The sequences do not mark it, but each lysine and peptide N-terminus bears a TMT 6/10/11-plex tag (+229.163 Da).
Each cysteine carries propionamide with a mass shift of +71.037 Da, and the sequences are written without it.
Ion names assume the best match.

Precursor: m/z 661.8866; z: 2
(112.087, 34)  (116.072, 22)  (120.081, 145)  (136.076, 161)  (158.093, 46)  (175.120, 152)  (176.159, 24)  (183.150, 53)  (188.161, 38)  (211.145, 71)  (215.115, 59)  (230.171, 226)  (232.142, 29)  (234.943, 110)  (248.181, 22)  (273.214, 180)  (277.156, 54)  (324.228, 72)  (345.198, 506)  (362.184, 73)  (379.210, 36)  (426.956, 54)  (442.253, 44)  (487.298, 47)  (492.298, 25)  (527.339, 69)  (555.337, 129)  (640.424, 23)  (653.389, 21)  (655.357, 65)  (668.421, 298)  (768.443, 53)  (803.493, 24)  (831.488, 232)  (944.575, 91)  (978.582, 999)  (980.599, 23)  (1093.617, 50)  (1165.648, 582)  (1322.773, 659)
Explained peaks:
112.09	Imm-R-NH3
120.08	Imm-F
136.08	Imm-Y
158.09	y1-NH3
175.12	y1
183.15	int(PI-CO)
211.15	int(PI)
215.12	y2-NH3
230.17	intact tag
232.14	y2
277.16	int(LY)
324.23	int(PIL)
345.20	b1
362.18	y3-NH3
379.21	y3
442.25	b2
492.30	y4
527.34	a3
555.34	b3
640.42	a4
655.36	y5
668.42	b4
768.44	y6
803.49	a5
831.49	b5
944.58	b6
978.58	y8
1322.77	precursor
Peptide: DPILYLFGR (99%)
Formula: C61[13C]4H100N13[15N]O15; Precursor mass error: -0.8 ppm; Bonds covered: 8 of 8; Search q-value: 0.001; Source protein: Testis-expressed protein 2 (Tex2, Q6ZPJ0); Neutral mass: 1321.759 Da

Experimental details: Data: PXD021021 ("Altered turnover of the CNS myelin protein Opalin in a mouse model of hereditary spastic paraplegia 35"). Material from Mus musculus was analysed. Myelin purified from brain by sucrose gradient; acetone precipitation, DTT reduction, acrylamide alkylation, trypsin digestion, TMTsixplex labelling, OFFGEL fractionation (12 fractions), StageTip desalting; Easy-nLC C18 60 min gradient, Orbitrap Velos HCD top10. Conditions of this sample: material: brain myelin; mixed conditions: wild type and FA2H knockout at 6, 13 and 17 months. Proteolysis: trypsin. Spectra were acquired on LTQ Orbitrap Velos. Processing: isotope clusters collapsed and converted to charge 1; other peaks left as measured.